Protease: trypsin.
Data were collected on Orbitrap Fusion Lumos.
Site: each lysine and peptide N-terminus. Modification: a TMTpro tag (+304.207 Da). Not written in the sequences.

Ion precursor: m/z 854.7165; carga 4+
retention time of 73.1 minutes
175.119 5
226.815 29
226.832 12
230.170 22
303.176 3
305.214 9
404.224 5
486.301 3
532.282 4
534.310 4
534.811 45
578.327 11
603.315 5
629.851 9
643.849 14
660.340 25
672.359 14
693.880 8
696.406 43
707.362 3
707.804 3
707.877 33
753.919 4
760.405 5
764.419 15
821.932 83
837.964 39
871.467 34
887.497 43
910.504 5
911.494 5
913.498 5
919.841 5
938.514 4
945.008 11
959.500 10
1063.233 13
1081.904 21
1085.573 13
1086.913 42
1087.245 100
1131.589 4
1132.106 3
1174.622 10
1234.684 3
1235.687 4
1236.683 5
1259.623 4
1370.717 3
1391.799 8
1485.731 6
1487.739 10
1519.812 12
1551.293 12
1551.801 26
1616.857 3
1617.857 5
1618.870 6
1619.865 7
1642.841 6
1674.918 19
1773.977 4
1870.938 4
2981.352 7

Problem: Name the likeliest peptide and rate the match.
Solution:
1. SEKDSMGAIDVPADKLWGAQTQR, probability 99%

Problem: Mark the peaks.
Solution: 175.119 = y1 | 303.176 = y2 | 305.214 = cleaved tag | 404.224 = y3 | 532.282 = y4 | 534.811 = b4^2+ | 578.327 = b5^2+ | 603.315 = y5 | 643.849 = b6^2+ | 660.340 = y6 | 672.359 = b7^2+ | 696.406 = y9^2+ | 707.877 = b8^2+ | 753.919 = y10^2+ | 764.419 = b9^2+ | 821.932 = b10^2+ | 837.964 = y12^2+ | 871.467 = b11^2+ | 887.497 = y13^2+ | 938.514 = b18^3+ | 945.008 = y14^2+ | 959.500 = y8 | 1174.622 = y19^2+ | 1391.799 = y9 | 1642.841 = b10 | 1674.918 = y12 | 1773.977 = y13

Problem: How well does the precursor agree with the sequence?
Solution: Theory gives m/z 854.7170; the error is then -0.5 ppm.

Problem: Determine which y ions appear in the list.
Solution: y1, y2, y3, y4, y5, y6, y8, y9, y10, y12, y13, y14 and y19.

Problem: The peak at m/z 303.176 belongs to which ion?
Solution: m/z 303.176 is identified as y2, representing the last 2 residues (QR), charge 1+.

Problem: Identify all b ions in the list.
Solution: b4, b5, b6, b7, b8, b9, b10, b11 and b18.